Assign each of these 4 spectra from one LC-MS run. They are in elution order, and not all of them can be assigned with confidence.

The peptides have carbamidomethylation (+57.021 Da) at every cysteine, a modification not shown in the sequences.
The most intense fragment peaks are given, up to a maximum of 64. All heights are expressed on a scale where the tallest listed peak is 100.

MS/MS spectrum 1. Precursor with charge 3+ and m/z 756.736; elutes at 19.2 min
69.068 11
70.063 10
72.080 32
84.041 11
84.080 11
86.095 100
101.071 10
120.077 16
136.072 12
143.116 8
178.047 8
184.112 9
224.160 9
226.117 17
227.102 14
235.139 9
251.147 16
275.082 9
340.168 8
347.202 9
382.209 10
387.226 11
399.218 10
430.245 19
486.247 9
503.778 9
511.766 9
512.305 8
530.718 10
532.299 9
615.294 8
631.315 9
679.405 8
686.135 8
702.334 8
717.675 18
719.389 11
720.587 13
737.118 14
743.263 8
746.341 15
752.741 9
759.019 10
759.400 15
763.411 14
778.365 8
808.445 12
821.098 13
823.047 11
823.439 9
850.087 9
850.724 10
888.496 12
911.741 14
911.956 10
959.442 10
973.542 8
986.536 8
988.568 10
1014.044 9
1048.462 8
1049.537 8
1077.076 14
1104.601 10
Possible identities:
  HLPTINSLEVGGDIQLTHVQP (low, 60%)
Measured neutral mass: 2267.186 Da
Interpreted peaks:
P immonium	70.063
V immonium	72.080
L/I immonium	86.095
Q immonium	101.071
y2-18	226.117
y2-17	227.102
b2	251.147
b7^2+	382.209
b8-17^2+	430.245
b7	763.411
b20^2+	1077.076
b10	1104.601

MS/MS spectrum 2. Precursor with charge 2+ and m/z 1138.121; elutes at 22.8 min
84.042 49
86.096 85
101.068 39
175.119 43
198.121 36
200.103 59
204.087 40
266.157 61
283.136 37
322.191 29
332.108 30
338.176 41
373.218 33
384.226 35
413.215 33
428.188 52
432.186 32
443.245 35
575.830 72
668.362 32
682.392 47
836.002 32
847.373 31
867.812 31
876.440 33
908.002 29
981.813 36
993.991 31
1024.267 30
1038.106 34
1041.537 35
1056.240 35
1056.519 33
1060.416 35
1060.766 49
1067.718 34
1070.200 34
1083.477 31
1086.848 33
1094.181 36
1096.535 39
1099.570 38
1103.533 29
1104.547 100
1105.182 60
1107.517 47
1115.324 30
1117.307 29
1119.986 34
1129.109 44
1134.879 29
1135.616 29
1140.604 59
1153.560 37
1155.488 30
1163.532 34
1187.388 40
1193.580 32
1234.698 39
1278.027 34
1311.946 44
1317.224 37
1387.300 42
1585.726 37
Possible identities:
  TLQALEFHTVPFQLLAQYR (moderate, 65%)
Measured neutral mass: 2274.227 Da
Interpreted peaks:
L/I immonium	86.096
y1	175.119
y2	338.176
y11^2+	668.362
b9	1041.537
p-18^2+	1129.109
y9	1135.616
b10	1140.604
y10	1234.698

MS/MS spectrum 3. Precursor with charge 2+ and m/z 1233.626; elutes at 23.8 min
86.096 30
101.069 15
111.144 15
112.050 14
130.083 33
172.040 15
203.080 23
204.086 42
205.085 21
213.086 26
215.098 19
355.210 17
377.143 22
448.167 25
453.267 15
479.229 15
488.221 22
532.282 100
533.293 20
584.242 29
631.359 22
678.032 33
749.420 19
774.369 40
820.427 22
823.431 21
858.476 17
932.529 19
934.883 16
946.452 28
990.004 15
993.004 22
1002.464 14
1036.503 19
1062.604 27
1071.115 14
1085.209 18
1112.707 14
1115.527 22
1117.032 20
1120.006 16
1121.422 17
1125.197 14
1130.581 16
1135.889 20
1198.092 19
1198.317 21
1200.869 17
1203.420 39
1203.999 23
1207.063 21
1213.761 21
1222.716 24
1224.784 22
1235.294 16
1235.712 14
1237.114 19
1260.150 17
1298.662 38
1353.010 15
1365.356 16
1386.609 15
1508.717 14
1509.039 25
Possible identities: none found
Measured neutral mass: 2465.237 Da

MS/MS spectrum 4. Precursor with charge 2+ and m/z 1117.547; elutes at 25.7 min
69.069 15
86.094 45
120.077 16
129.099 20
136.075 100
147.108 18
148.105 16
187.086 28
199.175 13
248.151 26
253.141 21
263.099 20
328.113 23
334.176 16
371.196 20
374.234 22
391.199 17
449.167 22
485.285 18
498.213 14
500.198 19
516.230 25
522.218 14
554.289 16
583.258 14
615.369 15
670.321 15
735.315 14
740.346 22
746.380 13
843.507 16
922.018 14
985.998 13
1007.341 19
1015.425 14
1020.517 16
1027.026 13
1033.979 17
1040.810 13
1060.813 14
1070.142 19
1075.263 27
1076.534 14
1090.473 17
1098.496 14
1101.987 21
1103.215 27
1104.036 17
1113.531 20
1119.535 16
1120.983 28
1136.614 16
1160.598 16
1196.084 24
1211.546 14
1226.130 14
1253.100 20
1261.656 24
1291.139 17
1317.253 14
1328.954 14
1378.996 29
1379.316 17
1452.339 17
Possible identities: none found
Measured neutral mass: 2233.079 Da

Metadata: The sample comes from Sus scrofa domesticus. Oviductal flushing EVs isolated by serial ultracentrifugation; in-solution trypsin digestion with ProteaseMax, DTT/IAA; AdvanceBio Peptide Mapping C18 column, 0–40% acetonitrile gradient; Agilent 6550 Q-TOF, positive ESI, auto MS/MS. The sample: strain: Large White x Landrace crossbred sows; time: day 6 after onset of estrus or insemination; method: Agilent 6550 Q-TOF, reversed-phase C18, positive ESI, auto MS/MS. Proteins were cut into peptides with trypsin. Method used for fragmentation: CID.